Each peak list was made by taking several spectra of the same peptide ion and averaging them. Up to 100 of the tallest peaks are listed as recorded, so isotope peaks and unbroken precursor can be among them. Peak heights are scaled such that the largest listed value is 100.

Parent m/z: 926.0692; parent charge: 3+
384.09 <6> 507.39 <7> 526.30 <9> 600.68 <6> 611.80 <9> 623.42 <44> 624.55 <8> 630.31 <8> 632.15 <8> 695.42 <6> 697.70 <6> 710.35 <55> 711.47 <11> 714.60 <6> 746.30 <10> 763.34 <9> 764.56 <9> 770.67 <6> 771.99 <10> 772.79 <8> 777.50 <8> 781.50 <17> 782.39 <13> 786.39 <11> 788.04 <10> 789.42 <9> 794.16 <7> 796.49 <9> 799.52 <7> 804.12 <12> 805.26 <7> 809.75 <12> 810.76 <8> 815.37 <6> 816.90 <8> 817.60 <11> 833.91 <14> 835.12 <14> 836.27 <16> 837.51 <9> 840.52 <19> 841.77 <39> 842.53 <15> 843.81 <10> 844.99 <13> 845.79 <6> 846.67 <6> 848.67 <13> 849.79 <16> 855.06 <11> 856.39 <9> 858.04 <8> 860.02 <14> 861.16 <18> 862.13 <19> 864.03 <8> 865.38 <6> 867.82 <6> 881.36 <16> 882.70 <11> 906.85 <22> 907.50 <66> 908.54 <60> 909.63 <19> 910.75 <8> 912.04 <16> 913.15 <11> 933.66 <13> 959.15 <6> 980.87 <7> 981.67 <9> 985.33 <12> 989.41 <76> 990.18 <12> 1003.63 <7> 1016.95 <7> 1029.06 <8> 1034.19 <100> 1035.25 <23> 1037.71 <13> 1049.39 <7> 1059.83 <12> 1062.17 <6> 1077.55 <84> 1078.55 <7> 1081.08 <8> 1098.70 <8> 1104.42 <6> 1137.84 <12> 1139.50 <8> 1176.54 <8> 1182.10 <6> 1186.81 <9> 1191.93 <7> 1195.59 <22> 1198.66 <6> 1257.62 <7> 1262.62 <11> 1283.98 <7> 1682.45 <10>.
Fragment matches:
526.30	y4
623.42	y5 +P
710.35	y6 +S
781.50	y7 +A
981.67	y9 +SL
1137.84	y19²⁺
841.77	b13²⁺
1034.19	b17²⁺
1077.55	b18²⁺ +S
796.49	y8-H3PO4
989.41	b16-H2O²⁺
624.55	y5+i
711.47	y6+i
Putative peptide: (me2)-VIFDFSDDEY(ph)EDVISLASPSS(ph)PK(me2) (0.45); or (me2)-VIFDFS(ph)DDEYEDVISLASPSS(ph)PK(me2) (0.20); or (me2)-VIFDFSDDEY(ph)EDVISLASPS(ph)SPK(me2) (0.10)

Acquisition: Sample organism: Arabidopsis thaliana. Method used for fragmentation: CID. Fragment masses are of low resolution, good to about 0.5 m/z.